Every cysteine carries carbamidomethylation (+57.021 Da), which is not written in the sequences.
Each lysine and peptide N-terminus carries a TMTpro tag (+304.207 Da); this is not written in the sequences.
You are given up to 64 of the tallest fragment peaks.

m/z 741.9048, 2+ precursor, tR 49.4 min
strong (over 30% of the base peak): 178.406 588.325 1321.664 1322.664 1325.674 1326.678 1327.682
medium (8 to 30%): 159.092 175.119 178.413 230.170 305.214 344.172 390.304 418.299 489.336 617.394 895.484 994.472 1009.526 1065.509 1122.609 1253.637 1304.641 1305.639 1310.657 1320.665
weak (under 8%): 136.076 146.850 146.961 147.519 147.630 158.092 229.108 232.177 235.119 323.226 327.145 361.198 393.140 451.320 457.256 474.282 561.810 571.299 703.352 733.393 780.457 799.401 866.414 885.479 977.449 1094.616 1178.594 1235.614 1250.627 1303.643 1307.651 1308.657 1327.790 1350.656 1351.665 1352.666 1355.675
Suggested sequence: LAQYDNLWR
Confidence: 99%
Other contenders: n/a
Theoretical neutral mass: 1481.7952 Da; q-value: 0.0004; Protein: Mitochondrial dynamics protein MIEF1 (MIEF1, Q9NQG6); Location: 330-338; Residues whose order the peaks leave open: none
Peak identities: 175.12 y1, 361.20 y2, 474.28 y3, 588.33 y4, 703.35 y5, 866.41 y6, 994.47 y7, 1065.51 y8, 418.30 b1, 489.34 b2, 617.39 b3, 780.46 b4, 895.48 b5, 1009.53 b6, 1122.61 b7, 158.09 y1-NH3, 344.17 y2-NH3, 457.26 y3-NH3, 571.30 y4-NH3, 977.45 y7-NH3, 390.30 a1, 1094.62 a7, 733.39 precursor-NH3++, 393.14 internal-YDN, 136.08 Imm-Y, 159.09 Imm-W, 305.21 tag ion

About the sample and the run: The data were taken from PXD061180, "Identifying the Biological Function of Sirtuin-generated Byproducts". The sample derives from Homo sapiens. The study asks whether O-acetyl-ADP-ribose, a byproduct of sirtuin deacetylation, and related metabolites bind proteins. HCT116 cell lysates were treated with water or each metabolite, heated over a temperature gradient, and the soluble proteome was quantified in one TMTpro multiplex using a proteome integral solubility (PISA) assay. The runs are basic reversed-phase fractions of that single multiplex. Sample details: strain: HCT116; material: cell lysate; extract: soluble fraction after 48-58 °C heat gradient; multiplexed treatments: water control, O-acetyl-ADP-ribose, ADP-ribose, nicotinamide, NAD, AMP (1 mM each). For digestion, trypsin was used. The instrument was Orbitrap Fusion Lumos, and the fragmentation method was HCD.